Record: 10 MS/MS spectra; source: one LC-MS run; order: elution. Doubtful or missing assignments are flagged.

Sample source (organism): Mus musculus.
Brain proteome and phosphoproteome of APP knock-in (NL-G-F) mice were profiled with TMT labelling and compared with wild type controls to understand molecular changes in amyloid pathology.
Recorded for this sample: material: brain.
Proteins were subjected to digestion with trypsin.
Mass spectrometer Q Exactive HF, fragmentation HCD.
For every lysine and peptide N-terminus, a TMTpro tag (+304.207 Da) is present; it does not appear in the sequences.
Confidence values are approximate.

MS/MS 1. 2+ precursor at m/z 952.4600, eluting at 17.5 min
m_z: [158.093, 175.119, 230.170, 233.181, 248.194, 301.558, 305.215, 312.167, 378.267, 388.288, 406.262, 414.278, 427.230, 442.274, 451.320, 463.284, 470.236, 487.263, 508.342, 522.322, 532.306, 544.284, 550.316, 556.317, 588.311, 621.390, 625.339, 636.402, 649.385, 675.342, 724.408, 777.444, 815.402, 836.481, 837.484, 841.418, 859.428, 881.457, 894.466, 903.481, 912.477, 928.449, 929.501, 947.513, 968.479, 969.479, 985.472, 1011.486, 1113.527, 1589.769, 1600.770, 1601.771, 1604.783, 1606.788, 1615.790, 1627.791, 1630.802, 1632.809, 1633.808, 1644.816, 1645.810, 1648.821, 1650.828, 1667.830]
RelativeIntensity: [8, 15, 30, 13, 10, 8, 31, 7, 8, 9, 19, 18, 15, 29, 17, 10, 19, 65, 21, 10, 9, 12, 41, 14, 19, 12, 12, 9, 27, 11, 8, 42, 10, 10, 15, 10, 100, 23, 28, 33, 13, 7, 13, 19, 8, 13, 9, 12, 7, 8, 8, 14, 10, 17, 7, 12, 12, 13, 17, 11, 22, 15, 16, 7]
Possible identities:
1. TGSVQTS[Phospho]PSSTPGTGR, probability 98%
Intensity explained: 44%
Bond coverage: 10 of 15
Order taken from the database: T6-S7, P8-S9, P12-G15
Peak labels: y1-NH3 158.093; y1 175.119; whole tag 305.215; a1 378.267; b1 406.262; b2 463.284; y5-NH3 470.236; y5 487.263; a3 522.322; b3-H2O 532.306; b3 550.316; y6 588.311; a4 621.390; b4 649.385; y7 675.342; b5 777.444; y9-H2O 841.418; y9 859.428; y10-H3PO4 928.449; b7-H3PO4 947.513

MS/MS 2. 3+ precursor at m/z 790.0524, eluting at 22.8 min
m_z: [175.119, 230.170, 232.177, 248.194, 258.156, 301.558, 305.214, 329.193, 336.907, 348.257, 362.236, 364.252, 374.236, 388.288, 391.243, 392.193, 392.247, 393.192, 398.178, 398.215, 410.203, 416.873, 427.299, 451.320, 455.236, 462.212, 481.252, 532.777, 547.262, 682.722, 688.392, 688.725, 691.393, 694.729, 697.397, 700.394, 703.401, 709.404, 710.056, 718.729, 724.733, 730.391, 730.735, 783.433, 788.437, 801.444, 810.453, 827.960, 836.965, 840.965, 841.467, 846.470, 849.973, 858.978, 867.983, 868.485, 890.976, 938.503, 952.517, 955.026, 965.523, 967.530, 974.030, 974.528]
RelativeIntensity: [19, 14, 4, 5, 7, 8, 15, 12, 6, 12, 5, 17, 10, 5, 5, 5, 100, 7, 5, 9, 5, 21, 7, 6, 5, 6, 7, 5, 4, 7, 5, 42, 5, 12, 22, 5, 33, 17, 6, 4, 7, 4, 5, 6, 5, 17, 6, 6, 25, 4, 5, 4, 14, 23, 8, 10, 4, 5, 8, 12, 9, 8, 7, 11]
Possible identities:
1. SPPGGTHGS[Phospho]LKTS[Phospho]AM[Oxidation]R, probability 80%
2. SPPGGTHGSLKT[Phospho]S[Phospho]AM[Oxidation]R, probability 10%
3. SPPGGTHGS[Phospho]LKT[Phospho]SAM[Oxidation]R, probability 5%
Too few site-determining ions to place the modification firmly.
Peak labels, taking the likeliest candidate: y1 175.119; y2-CH4SO 258.156; whole tag 305.214; y3-CH4SO 329.193; a1 364.252; b1 392.247; y3 393.192; PPGGT internal 410.203; y4-H3PO4 462.212; b9-H3PO4++ 532.777; PPGGTH internal 547.262; b5 700.394; b6-H2O 783.433; b6 801.444; b7 938.503

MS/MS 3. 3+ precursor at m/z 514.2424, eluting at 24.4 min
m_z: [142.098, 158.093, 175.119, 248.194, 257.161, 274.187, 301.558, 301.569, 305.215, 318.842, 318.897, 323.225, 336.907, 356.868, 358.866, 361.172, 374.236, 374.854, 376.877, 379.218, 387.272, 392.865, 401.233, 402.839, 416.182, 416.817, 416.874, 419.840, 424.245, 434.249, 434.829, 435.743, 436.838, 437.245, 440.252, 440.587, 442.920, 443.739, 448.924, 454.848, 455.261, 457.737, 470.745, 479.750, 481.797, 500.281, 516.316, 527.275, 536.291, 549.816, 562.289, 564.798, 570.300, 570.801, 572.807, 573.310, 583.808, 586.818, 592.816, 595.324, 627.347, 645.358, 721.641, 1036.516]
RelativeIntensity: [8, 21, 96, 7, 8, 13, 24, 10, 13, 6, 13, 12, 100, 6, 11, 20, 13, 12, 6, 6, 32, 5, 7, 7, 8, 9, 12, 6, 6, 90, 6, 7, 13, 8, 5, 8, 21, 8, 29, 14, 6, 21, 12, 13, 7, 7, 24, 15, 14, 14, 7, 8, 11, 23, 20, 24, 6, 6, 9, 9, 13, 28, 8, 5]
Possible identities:
1. S[Phospho]TS[Phospho]REELVR, probability 60%
2. ST[Phospho]S[Phospho]REELVR, probability 25%
3. S[Phospho]T[Phospho]SREELVR, probability 10%
Too few site-determining ions to place the modification firmly.
Peak labels, taking the likeliest candidate: y1-NH3 158.093; y1 175.119; y2-NH3 257.161; y2 274.187; whole tag 305.215; y3 387.272; y6++ 401.233; y7-H3PO4++ 435.743; y4 516.316; y5-H2O 627.347; y5 645.358

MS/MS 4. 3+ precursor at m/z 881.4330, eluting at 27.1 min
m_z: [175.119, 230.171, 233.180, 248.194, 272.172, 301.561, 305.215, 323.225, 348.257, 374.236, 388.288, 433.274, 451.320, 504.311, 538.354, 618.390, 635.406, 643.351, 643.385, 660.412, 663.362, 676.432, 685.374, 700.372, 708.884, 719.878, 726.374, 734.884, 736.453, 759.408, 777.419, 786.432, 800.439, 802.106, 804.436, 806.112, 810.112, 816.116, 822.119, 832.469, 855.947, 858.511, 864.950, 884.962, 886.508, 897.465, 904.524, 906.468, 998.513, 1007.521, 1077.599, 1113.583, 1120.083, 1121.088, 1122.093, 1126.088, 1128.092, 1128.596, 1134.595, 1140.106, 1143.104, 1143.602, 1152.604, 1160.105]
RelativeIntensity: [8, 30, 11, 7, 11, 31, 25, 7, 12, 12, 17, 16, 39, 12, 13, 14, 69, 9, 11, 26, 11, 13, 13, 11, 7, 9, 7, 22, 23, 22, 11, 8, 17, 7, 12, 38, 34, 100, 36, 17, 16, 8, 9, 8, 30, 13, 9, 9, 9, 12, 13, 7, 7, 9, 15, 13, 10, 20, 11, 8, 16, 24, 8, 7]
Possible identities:
1. QARPESS[Phospho]SRGGS[Phospho]LETPSK, probability 15%
2. QARPESS[Phospho]SRGGSLET[Phospho]PSK, probability 15%
3. QARPES[Phospho]SSRGGS[Phospho]LETPSK, probability 15%
4. QARPES[Phospho]SSRGGSLET[Phospho]PSK, probability 15%
Too few site-determining ions to place the modification firmly.
Peak labels, taking the likeliest candidate: whole tag 305.215; b1 433.274; y1 451.320; b2 504.311; y2 538.354; y3 635.406; b9-H3PO4++ 643.351; b3-NH3 643.385; b3 660.412; b11-H3PO4++ 700.372; y4 736.453; a5 858.511; b5 886.508

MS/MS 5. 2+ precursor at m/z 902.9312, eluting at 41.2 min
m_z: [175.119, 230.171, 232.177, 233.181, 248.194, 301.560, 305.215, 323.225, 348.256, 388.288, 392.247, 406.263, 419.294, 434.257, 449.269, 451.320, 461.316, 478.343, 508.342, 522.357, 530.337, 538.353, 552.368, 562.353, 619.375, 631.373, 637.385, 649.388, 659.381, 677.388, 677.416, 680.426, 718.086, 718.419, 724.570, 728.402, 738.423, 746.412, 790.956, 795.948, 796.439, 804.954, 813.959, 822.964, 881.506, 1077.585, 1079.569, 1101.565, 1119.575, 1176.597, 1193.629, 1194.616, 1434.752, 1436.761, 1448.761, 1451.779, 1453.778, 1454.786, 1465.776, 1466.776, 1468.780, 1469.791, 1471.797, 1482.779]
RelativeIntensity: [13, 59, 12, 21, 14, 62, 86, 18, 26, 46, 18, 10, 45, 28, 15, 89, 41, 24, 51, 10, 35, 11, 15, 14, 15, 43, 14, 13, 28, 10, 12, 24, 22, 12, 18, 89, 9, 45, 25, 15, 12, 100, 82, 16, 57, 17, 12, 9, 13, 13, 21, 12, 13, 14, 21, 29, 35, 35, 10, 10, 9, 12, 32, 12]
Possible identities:
1. RS[Phospho]ES[Phospho]PFEGK, probability 99%
Intensity explained: 24%
Bond coverage: 5 of 8
Order taken from the database: S2-S4, P5-F6
Peak labels: whole tag 305.215; y1 451.320; b1 461.316; y2 508.342; b2-H3PO4 530.337; y3-H2O 619.375; y3 637.385; b3-H3PO4 659.381; y5 881.506; y7-H3PO4 1079.569

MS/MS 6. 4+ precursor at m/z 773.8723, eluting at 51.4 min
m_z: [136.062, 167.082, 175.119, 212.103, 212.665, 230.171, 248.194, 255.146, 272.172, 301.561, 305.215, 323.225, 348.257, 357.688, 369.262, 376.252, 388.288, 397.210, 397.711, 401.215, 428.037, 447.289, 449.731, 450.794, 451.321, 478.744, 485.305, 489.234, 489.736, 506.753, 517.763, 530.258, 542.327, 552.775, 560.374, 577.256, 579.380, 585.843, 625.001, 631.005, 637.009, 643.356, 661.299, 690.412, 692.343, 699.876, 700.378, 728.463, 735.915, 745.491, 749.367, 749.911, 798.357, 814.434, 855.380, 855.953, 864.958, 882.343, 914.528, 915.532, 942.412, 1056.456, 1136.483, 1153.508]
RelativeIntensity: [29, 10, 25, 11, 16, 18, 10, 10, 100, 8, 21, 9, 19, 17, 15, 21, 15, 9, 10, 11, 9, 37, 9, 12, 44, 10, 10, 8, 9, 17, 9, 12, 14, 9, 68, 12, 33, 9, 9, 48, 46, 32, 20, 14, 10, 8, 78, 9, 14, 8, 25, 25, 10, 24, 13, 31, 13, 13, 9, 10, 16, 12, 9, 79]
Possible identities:
1. KYS[Phospho]NSDNVETIPNSGHMEEPR, probability 98%
Intensity explained: 48%
Bond coverage: 14 of 20
Order taken from the database: S3-D6, V8-I11
Peak labels: y1 175.119; PN internal 212.103; y2-NH3 255.146; y2 272.172; whole tag 305.215; b1++ 369.262; y3 401.215; b2++ 450.794; b3-H3PO4++ 485.305; y4 530.258; b4-H3PO4++ 542.327; y10++ 577.256; b5-H3PO4++ 585.843; b6-H3PO4++ 643.356; y5 661.299; b6++ 692.343; b7-H3PO4++ 700.378; b7++ 749.367; b8-H3PO4++ 749.911; y6 798.357; b9-H3PO4++ 814.434; y7 855.380; b10-H3PO4++ 864.958; y8 942.412; y9 1056.456; y10-NH3 1136.483; y10 1153.508

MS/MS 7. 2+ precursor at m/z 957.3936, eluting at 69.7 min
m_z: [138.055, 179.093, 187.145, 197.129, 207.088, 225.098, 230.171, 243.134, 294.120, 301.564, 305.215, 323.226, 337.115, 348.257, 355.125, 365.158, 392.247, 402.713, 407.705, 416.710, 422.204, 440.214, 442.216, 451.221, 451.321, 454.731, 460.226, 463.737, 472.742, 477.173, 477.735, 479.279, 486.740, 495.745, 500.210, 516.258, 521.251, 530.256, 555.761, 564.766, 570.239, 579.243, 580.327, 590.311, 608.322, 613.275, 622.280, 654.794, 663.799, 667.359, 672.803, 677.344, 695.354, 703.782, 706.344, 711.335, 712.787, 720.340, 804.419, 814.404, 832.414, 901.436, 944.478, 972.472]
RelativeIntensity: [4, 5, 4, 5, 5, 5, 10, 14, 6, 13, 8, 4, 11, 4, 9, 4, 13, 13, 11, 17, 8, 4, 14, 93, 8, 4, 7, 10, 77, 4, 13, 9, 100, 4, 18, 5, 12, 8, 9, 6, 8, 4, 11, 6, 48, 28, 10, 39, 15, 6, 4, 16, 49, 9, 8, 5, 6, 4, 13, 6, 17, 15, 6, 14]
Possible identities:
1. SSESHS[Phospho]ASSDT[Phospho]IEL, probability 85%
2. SSESHS[Phospho]ASS[Phospho]DTIEL, probability 10%
Too few site-determining ions to place the modification firmly.
Intensity explained: 40%
Bond coverage: 6 of 13
Order taken from the database: S6-S8, S9-L14
Peak labels, taking the likeliest candidate: y2-H2O 243.134; whole tag 305.215; b1 392.247; b2 479.279; b7-H3PO4++ 486.740; b8-H3PO4++ 530.256; b8-H2O++ 570.239; b8++ 579.243; a3 580.327; b3-H2O 590.311; b3 608.322; a4 667.359; b4-H2O 677.344; b4 695.354; y13-H3PO4++ 712.787; a5 804.419; b5-H2O 814.404; b5 832.414; b6-H3PO4 901.436; b7-H3PO4 972.472

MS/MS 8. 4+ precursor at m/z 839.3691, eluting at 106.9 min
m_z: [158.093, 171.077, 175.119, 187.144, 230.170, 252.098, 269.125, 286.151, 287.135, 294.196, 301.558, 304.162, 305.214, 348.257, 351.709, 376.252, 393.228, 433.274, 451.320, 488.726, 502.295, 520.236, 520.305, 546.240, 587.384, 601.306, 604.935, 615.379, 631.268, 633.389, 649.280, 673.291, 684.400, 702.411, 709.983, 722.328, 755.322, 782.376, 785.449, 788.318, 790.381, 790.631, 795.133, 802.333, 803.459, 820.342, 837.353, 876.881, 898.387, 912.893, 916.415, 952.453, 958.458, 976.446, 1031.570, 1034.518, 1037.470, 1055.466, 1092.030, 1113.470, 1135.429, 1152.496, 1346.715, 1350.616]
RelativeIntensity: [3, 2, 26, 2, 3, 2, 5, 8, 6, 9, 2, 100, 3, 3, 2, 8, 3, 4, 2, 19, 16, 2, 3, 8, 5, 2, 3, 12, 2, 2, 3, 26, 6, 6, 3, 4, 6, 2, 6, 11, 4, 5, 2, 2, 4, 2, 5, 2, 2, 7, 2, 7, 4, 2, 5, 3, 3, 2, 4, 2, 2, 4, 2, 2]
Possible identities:
1. AGSIS[Phospho]TLDSLDFARYS[Phospho]DDGNRETDER, probability 40%
2. AGSIS[Phospho]TLDSLDFARY[Phospho]SDDGNRETDER, probability 30%
3. AGS[Phospho]ISTLDSLDFARY[Phospho]SDDGNRETDER, probability 10%
4. AGS[Phospho]ISTLDSLDFARYS[Phospho]DDGNRETDER, probability 5%
Too few site-determining ions to place the modification firmly.
Peak labels, taking the likeliest candidate: y1-NH3 158.093; y1 175.119; y2-H2O 286.151; y2-NH3 287.135; y2 304.162; whole tag 305.214; a1 348.257; b1 376.252; b2 433.274; y8++ 488.726; b3-H2O 502.295; y4 520.236; b3 520.305; y9++ 546.240; b4-H2O 615.379; y5-H2O 631.268; b4 633.389; y5 649.280; b5-H3PO4 702.411; b5-H2O 782.376; b6-H3PO4 803.459; y8 976.446; b8-H3PO4 1031.570; b11-H3PO4 1346.715

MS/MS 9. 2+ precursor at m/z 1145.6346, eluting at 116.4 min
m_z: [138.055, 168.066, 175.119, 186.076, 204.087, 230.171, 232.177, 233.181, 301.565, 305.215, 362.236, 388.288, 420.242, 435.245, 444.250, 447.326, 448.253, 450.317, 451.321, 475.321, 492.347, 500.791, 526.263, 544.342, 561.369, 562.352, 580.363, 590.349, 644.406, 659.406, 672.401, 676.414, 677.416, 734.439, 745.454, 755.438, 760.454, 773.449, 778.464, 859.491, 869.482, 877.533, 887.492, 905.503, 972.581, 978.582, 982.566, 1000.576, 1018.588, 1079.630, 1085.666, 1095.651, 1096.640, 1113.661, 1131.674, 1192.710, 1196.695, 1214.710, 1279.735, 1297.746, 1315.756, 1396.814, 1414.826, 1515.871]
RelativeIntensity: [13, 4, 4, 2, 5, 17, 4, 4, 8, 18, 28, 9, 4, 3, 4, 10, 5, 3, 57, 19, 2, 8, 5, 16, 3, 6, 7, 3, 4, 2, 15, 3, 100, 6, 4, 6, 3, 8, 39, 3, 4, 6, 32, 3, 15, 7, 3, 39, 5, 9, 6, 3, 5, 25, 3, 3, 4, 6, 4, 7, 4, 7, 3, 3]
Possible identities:
1. GIS[Phospho]QTNLITTVTPEK, probability 75%
2. GISQT[Phospho]NLITTVTPEK, probability 20%
Too few site-determining ions to place the modification firmly.
Peak labels, taking the likeliest candidate: whole tag 305.215; b1 362.236; a2 447.326; y1 451.321; b2 475.321; b3-H3PO4 544.342; y2-H2O 562.352; y2 580.363; y3-H2O 659.406; b4-H3PO4 672.401; y3 677.416; y4-H2O 760.454; b5-H3PO4 773.449; y4 778.464; y13-H3PO4++ 859.491; y5 877.533; b6-H3PO4 887.492; y6 978.582; b7-H3PO4 1000.576; y7 1079.630; precursor-H3PO4++ 1096.640; b8-H3PO4 1113.661; y8 1192.710; b9-H3PO4 1214.710; b10-H3PO4 1315.756; b11-H3PO4 1414.826; b12-H3PO4 1515.871

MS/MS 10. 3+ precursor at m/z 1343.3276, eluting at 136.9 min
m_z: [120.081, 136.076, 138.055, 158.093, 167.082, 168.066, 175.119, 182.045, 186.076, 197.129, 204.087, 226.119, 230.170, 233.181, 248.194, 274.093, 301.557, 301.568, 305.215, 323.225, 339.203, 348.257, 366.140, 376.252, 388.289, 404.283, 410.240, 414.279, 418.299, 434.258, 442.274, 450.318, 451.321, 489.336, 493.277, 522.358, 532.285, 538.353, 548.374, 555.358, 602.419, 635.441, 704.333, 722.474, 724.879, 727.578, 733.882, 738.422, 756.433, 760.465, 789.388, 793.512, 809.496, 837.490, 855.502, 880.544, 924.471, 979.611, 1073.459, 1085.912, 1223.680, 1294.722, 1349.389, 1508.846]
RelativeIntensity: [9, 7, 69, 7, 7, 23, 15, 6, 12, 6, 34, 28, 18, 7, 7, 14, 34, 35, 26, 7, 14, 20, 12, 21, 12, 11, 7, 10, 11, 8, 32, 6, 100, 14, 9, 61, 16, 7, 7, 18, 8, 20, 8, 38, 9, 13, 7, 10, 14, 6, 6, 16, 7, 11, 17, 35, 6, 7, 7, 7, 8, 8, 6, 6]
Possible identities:
1. HLSNVS[Phospho]STGSIDM[Oxidation]VDS[Phospho]PQLATLADEVSASLAK, probability 25%
2. HLSNVSS[Phospho]TGSIDM[Oxidation]VDS[Phospho]PQLATLADEVSASLAK, probability 20%
3. HLSNVSSTGS[Phospho]IDM[Oxidation]VDS[Phospho]PQLATLADEVSASLAK, probability 15%
4. HLSNVSST[Phospho]GSIDM[Oxidation]VDS[Phospho]PQLATLADEVSASLAK, probability 10%
Too few site-determining ions to place the modification firmly.
Peak labels, taking the likeliest candidate: whole tag 305.215; PQL internal 339.203; PQLA internal 410.240; a1 414.279; b1 442.274; y1 451.321; y2 522.358; b2 555.358; y3 635.441; y4 722.474; b4-H2O 738.422; b4 756.433; y5 793.512; b5-H2O 837.490; b5 855.502; y6 880.544; y7 979.611; y9 1223.680; y10 1294.722; y12 1508.846